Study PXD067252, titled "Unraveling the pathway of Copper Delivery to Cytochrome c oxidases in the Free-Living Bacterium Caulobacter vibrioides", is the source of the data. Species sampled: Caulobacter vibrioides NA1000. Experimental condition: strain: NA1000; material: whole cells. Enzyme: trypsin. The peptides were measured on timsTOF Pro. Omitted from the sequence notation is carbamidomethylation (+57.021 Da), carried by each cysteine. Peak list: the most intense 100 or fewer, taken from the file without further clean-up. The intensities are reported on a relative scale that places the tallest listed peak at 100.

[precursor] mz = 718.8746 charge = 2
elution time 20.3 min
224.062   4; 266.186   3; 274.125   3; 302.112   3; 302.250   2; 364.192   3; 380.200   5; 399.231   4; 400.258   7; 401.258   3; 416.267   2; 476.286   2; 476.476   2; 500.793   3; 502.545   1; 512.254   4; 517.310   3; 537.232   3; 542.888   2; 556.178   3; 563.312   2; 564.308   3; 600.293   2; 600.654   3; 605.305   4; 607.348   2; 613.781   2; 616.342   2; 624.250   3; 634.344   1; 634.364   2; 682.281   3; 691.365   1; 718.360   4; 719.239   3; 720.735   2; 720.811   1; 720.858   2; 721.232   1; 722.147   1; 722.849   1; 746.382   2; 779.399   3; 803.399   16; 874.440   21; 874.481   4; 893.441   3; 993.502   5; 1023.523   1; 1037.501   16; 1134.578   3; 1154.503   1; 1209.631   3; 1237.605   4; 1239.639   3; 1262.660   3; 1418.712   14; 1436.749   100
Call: KASIYAGSNEIQR (99%)
PTMs: none
Formula: C61H101N19O21
Monoisotopic mass: 1435.7419 Da
Explained intensity: 60%
Backbone bonds with an ion: 8 of 12
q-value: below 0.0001
Taxon: Caulobacter vibrioides
Neutral mass: 1435.735 Da
Residues whose order the peaks leave open: K1-A2, S3-I4, S8-E10
Peaks accounted for: [(1436.749, "precursor"), (874.440, "y8"), (803.399, "y7"), (1037.501, "y9"), (400.258, "b4"), (1237.605, "y11"), (399.231, "y3-17"), (401.258, "b4 isotope"), (1134.578, "b11"), (1262.660, "b12"), (746.382, "y6"), (416.267, "y3"), (634.364, "b6"), (563.312, "b5"), (616.342, "b6-18"), (691.365, "b7")]